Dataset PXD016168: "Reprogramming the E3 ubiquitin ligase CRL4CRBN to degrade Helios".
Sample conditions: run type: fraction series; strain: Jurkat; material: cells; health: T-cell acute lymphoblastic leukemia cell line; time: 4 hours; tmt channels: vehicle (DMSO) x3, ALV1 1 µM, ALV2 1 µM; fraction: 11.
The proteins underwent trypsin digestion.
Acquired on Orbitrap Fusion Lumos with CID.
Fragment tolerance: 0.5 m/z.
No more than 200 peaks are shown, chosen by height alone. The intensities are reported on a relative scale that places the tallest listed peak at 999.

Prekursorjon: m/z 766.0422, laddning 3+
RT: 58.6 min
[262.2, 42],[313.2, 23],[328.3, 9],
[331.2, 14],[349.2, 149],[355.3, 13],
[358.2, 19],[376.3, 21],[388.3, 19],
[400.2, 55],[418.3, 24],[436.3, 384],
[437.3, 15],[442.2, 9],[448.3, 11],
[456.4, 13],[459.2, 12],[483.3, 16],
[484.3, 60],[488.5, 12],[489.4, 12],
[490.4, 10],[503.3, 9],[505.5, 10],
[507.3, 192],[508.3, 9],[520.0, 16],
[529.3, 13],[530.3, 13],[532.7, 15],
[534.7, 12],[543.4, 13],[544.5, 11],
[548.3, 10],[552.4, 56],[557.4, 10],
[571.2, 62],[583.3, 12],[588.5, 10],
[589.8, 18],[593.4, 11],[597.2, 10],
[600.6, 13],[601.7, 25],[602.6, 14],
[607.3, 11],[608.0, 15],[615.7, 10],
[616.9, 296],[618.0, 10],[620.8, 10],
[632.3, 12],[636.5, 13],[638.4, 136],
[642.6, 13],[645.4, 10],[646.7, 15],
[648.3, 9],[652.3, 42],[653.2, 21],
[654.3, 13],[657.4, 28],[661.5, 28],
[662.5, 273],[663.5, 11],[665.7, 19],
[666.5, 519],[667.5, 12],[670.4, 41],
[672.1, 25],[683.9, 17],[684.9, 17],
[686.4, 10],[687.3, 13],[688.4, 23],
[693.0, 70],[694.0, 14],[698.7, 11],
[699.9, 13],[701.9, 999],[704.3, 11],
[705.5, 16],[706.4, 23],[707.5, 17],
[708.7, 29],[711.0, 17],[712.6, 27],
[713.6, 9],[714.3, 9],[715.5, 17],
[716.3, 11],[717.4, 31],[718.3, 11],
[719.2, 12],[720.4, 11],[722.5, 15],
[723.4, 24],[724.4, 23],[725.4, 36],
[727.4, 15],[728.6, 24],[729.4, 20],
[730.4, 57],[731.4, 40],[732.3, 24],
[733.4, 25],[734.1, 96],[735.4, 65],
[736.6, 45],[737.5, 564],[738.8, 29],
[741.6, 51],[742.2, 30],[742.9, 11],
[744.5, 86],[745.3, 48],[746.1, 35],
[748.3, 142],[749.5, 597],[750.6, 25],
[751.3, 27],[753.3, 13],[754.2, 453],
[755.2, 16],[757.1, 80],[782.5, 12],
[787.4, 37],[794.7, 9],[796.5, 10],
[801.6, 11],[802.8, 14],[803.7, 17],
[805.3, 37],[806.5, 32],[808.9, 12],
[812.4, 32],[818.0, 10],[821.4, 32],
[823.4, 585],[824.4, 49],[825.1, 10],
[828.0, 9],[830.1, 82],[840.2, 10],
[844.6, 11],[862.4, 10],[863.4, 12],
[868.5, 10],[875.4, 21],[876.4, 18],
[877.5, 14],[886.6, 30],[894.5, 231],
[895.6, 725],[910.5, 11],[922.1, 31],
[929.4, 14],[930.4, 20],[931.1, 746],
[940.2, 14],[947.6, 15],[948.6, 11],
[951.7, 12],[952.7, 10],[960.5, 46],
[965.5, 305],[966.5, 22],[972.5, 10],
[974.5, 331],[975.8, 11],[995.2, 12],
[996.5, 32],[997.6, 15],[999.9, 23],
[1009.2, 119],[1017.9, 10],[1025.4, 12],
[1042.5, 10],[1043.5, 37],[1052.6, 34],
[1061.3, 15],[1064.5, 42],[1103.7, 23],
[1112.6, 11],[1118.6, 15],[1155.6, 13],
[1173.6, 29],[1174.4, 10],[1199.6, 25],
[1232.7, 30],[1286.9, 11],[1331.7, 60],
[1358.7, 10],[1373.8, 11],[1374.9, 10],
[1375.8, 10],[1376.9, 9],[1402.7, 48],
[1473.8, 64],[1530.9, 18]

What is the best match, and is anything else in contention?
(tmt)-AM(ox)TLSPQEEVAAGQMASSSR
Match probability: 99%

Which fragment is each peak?
262.2: y2; 349.2: y3; 418.3: y4-H2O; 436.3: y4; 437.3: y4 13C; 507.3: y5; 508.3: y5 13C; 616.9: b9^2; 638.4: y6; 657.4: b10-H2O^2; 662.5: b4; 663.5: b4 13C; 666.5: b10^2; 701.9: b11^2; 737.5: b12^2; 748.3: y7-H2O; 749.5: b5; 750.6: b5 13C; 757.1: b13-H2O^2; 823.4: y8; 824.4: y8 13C; 830.1: b14^2; 894.5: y9; 895.6: b15^2; 931.1: b16^2; 965.5: y10; 966.5: y10 13C; 974.5: b17^2 or b7; 1009.2: b18-H2O^2; 1052.6: b19-H2O^2; 1064.5: y11; 1103.7: b8; 1232.7: b9; 1331.7: b10; 1402.7: b11; 1473.8: b12